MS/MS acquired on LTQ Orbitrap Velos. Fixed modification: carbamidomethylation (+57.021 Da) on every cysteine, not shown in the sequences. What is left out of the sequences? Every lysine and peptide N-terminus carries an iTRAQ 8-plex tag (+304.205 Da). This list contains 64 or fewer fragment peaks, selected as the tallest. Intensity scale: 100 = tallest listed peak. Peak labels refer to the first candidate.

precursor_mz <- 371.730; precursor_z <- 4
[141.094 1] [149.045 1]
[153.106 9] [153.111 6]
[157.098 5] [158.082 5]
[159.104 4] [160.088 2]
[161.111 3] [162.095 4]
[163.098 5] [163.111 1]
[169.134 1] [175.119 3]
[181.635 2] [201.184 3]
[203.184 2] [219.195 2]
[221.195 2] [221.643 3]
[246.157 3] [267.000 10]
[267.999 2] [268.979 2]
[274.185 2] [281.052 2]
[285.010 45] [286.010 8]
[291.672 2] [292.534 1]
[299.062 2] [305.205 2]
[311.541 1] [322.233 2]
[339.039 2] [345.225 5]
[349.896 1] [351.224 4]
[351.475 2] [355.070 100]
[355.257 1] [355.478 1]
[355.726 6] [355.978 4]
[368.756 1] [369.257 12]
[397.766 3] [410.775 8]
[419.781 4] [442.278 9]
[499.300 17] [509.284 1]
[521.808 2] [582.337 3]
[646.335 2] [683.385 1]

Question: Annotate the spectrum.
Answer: 175.119 [y1 +R] | 246.157 [y2 +A] | 345.225 [y3 +V] | 442.278 [y4 +P] | 221.643 [y4 2+] | 499.300 [y5 +G] | 646.335 [y6 +M(ox)] | 369.257 [b1 2+ +K] | 419.781 [b2 2+ +T] | 521.808 [b4 2+ +M(ox)G] | 582.337 [y6-CH4SO] | 683.385 [y7-CH4SO] | 410.775 [b2-H2O 2+] | 355.726 [precursor-CH4SO 4+] | 355.978 [precursor-CH4SO 4+ M+1]

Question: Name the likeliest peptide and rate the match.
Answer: KTM(ox)GPVAR
Conf.: 99%

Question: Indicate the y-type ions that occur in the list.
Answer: y1, y2, y3, y4, y5 and y6.

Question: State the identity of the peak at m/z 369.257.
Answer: The ion b1 2+ gives the peak at m/z 369.257; it corresponds to the first residue (K), charge 2+.

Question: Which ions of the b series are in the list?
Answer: b1, b2 and b4.